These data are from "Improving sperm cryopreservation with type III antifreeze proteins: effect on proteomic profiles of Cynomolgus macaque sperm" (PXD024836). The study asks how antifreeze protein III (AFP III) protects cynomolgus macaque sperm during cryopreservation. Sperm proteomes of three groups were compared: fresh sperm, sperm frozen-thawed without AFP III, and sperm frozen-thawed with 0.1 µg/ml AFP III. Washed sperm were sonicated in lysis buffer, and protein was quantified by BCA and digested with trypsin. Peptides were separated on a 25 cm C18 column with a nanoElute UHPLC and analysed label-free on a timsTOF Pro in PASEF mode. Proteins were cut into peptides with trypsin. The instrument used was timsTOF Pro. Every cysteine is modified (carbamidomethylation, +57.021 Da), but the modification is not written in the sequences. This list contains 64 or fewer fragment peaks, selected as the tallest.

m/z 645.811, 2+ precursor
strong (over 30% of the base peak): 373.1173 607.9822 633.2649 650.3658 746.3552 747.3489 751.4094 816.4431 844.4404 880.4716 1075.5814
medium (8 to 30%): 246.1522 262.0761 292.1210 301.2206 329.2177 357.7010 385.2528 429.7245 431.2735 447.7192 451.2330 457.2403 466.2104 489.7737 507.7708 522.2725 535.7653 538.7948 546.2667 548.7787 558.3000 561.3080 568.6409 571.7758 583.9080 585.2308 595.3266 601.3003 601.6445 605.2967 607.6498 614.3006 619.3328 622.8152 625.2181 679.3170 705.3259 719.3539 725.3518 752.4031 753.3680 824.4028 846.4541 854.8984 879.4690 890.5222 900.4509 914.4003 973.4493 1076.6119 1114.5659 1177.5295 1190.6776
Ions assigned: y5 (633.26) | y8 (973.45) | y10 (1177.53) | b5 (561.31) | b7 (844.44) | b9++ (535.77) | a7 (816.44)
Assignment: LGFSRPWPEAM 99%
Matched intensity: 18%; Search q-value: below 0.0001; Neutral mass: 1289.607 Da; Termini: one end was not made by the enzyme; Order taken from the database: G2-F3, S4-R5, P8-E9, A10-M11